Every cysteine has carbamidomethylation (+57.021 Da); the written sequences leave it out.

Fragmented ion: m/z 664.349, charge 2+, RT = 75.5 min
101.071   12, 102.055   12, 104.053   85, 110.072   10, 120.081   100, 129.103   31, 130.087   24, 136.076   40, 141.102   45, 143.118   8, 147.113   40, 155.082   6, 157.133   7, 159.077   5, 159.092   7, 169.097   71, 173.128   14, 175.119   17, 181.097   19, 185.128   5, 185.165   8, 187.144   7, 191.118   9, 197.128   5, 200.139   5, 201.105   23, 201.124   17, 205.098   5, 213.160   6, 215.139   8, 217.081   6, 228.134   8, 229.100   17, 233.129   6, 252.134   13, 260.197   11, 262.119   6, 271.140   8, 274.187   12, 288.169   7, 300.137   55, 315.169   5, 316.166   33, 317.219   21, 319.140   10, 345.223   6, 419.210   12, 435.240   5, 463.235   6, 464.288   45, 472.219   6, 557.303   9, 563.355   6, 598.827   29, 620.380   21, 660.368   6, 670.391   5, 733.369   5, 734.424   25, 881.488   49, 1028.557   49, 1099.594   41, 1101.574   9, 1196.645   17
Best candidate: MPAFFNGVFGLK, 99%
Molecular formula: C65H94N14O14S; Backbone bonds with an ion: 11 of 11; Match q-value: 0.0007; Precursor neutral mass: 1326.683 Da
Assignments:
101.071   12 = n/a, 102.055   12 = n/a, 104.053   85 = Imm-M, 110.072   10 = n/a, 120.081   100 = Imm-F, 129.103   31 = y1-18, 130.087   24 = y1-17, 136.076   40 = n/a, 141.102   45 = internal-PA-28, 143.118   8 = n/a, 147.113   40 = y1, 155.082   6 = n/a, 157.133   7 = n/a, 159.077   5 = n/a, 159.092   7 = n/a, 169.097   71 = internal-PA, 173.128   14 = n/a, 175.119   17 = n/a, 181.097   19 = n/a, 185.128   5 = n/a, 185.165   8 = n/a, 187.144   7 = n/a, 191.118   9 = n/a, 197.128   5 = n/a, 200.139   5 = n/a, 201.105   23 = a2, 201.124   17 = n/a, 205.098   5 = internal-FG, 213.160   6 = n/a, 215.139   8 = n/a, 217.081   6 = n/a, 228.134   8 = n/a, 229.100   17 = b2, 233.129   6 = n/a, 252.134   13 = n/a, 260.197   11 = y2, 262.119   6 = internal-FN, 271.140   8 = internal-NGV, 274.187   12 = n/a, 288.169   7 = n/a, 300.137   55 = b3, 315.169   5 = n/a, 316.166   33 = internal-PAF, 317.219   21 = y3, 319.140   10 = internal-FNG, 345.223   6 = n/a, 419.210   12 = n/a, 435.240   5 = n/a, 463.235   6 = internal-PAFF, 464.288   45 = y4, 472.219   6 = n/a, 557.303   9 = n/a, 563.355   6 = y5, 598.827   29 = y11^2+, 620.380   21 = y6, 660.368   6 = n/a, 670.391   5 = n/a, 733.369   5 = n/a, 734.424   25 = y7, 881.488   49 = y8, 1028.557   49 = y9, 1099.594   41 = y10, 1101.574   9 = n/a, 1196.645   17 = y11

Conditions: Proteolytic enzyme: trypsin. Fragmentation type: HCD.